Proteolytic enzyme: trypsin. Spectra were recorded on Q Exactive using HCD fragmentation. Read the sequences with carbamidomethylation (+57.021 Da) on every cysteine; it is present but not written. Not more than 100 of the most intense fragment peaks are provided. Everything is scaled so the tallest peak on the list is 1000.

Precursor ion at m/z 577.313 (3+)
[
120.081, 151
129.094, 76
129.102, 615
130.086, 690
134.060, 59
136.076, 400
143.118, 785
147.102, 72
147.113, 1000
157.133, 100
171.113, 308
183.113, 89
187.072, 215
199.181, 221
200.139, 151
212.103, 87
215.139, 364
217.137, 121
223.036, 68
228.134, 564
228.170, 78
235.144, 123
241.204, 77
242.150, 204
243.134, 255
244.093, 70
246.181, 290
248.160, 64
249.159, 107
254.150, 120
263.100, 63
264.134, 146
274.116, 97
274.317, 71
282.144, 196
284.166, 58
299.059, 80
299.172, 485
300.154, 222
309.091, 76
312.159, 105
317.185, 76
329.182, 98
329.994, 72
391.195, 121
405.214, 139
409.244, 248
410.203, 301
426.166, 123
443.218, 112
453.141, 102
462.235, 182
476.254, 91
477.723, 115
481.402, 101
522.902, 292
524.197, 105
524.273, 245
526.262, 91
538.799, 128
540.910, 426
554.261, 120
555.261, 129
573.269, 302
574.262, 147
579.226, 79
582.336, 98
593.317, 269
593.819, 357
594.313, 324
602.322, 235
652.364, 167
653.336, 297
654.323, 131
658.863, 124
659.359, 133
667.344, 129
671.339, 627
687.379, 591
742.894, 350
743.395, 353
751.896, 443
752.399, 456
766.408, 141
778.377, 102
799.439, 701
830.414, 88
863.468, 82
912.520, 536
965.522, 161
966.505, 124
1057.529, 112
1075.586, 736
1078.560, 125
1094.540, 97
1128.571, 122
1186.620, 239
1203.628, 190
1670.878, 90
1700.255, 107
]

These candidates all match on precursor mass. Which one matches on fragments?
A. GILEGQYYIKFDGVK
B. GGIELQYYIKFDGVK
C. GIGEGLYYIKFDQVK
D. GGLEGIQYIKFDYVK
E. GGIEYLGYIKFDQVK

D, which is GGLEGIQYIKFDYVK. Counting the matched b and y ions gives 4 for A, 5 for B, 10 for C, 14 for D and 6 for E.

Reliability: high
Assignments:
120.08 → imm. F
129.10 → y1-18
130.09 → y1-17
136.08 → imm. Y
143.12 → internal GL-28
147.11 → y1
171.11 → internal GL
187.07 → internal EG
200.14 → a3
215.14 → internal LE-28
228.13 → b3
228.17 → y2-18
242.15 → internal IQ
243.13 → internal LE
246.18 → y2
263.10 → internal FD
282.14 → internal GLE-18
299.17 → internal GIQ
300.15 → internal GLE
391.20 → internal KFD
405.21 → internal IQY
409.24 → y3
426.17 → internal FDY
462.24 → internal GIQY
524.27 → y4
554.26 → internal KFDY
593.32 → y9-18^2
593.82 → y9-17^2
602.32 → y9^2
653.34 → y5-18
654.32 → y5-17
658.86 → y10^2
671.34 → y5
687.38 → y11^2
742.89 → y12-18^2
743.40 → y12-17^2
751.90 → y12^2
752.40 → y12^2+i
799.44 → y6
912.52 → y7
1075.59 → y8
1186.62 → y9-17
1203.63 → y9